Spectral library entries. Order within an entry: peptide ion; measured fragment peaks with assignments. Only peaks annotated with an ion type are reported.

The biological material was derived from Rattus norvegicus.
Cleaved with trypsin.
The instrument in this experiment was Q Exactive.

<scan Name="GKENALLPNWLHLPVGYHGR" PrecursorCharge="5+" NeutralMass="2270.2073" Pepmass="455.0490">
<mz_array>169.134 185.102 186.124 197.128 212.103 223.157 232.140 251.149 273.136 297.119 298.654 301.131 315.129 345.852 364.235 369.200 393.204 398.182 412.186 429.209 437.229 449.750 482.233 483.215 500.245 511.265 515.946 518.278 532.260 574.813 589.283 596.304 613.327 648.330 667.860 688.349 724.886 725.389 761.406 768.391 785.409 898.490 1035.558</mz_array>
<intensity_array>28.4 7.2 2.8 10.4 25.2 10.7 9.0 16.9 3.6 3.0 3.0 7.5 6.9 3.1 5.8 12.5 57.2 21.4 3.5 2.9 7.2 6.3 5.6 12.8 21.4 13.2 20.5 3.1 3.5 5.9 62.2 17.3 36.7 29.0 6.7 20.8 8.5 11.4 19.1 2.7 100.0 8.4 7.2</intensity_array>
<label>"int PV-CO" "y3^2" "b2" "int PV" "int PN" "int LH-CO" "y2" "int LH" "int NW-CO" "int ENA-H2O" "b6-NH3^2" "int NW" "int ENA" "y9^3" "int LHL" "y3" "y7^2" "int PNW" "b4-NH3" "b4" "int WLH" "y8^2" "b5-H2O" "b5-NH3" "b5" "int LPNW" "y13^3" "y9^2" "y4" "y10^2" "y5" "b6-NH3" "b6" "int PNWLH" "y11^2" "y6" "y12^2" "y12^2 iso1" "int PNWLHL" "y7-NH3" "y7" "y8" "y9"</label>
</scan>
ID confidence: 99%